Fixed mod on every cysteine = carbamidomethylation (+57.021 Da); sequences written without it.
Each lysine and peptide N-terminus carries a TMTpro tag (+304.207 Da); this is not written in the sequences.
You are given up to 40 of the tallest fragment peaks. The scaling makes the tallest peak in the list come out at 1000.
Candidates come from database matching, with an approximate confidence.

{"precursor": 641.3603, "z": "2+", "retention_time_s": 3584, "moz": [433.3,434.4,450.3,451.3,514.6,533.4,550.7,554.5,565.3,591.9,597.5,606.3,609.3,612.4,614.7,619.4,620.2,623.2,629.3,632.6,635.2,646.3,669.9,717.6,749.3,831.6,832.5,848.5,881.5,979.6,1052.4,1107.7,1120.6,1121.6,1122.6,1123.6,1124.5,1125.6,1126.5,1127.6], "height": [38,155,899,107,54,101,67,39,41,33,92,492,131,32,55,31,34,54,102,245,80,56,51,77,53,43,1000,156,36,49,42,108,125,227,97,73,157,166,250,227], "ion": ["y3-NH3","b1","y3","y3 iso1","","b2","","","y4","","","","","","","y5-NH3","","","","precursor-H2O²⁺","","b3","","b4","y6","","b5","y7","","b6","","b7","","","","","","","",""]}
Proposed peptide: EVLADFQR (99%)
Modifications: only the fixed ones; Backbone bonds with an ion: 7 of 7; Protein match: Cartilage-associated protein (CRTAP, O75718); Organism: Homo sapiens; Measured neutral mass: 1280.706 Da; Order not shown by the fragments: none

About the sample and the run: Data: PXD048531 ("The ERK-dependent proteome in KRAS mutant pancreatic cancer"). Species of origin: Homo sapiens. Recorded for this sample: material: cultured cells; health: pancreatic ductal adenocarcinoma (KRAS mutant); extract: total peptides (global proteome); multiplexed conditions: SCH772984 1 uM vs vehicle (DMSO), 1 h and 24 h; fraction: 16. Peptides were generated by digestion with trypsin. Instrument: Orbitrap Fusion Lumos; fragmentation: CID. Expect fragment mass errors of up to 0.5 m/z.